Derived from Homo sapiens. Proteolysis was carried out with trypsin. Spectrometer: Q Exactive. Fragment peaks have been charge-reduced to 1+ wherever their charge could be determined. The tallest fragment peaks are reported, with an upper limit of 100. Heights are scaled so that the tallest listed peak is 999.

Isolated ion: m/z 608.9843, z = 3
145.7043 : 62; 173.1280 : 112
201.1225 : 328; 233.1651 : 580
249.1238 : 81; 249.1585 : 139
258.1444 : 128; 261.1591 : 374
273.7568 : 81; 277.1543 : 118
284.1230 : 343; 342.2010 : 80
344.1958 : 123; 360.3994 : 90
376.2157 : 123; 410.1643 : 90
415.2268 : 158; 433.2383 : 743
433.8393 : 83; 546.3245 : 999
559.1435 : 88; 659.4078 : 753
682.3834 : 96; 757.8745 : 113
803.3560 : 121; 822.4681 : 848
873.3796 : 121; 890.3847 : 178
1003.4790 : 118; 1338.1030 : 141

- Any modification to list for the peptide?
  None.

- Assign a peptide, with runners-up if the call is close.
  1) FLSDPADGSLYILGTQK (confidence 99%)

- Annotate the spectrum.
  * 173.1280 = int LS-CO
* 201.1225 = int LS
* 233.1651 = a2
* 249.1585 = int LY-CO
* 258.1444 = y2-NH3
* 261.1591 = b2
* 277.1543 = int LY
* 284.1230 = int DPA
* 376.2157 = y3
* 415.2268 = y4-H2O
* 433.2383 = y4
* 546.3245 = y5
* 659.4078 = y6
* 803.3560 = b8
* 822.4681 = y7
* 890.3847 = b9
* 1003.4790 = b10

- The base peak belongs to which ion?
  The ion at m/z 546.3245 is y5, corresponding to the last 5 residues (LGTQK), charge 1+.

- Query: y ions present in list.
  y3, y4, y5, y6 and y7.

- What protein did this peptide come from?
  Serine/threonine-protein kinase/endoribonuclease IRE2 (ERN2, Q76MJ5), residues 81 to 97.

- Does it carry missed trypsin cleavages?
  None were missed.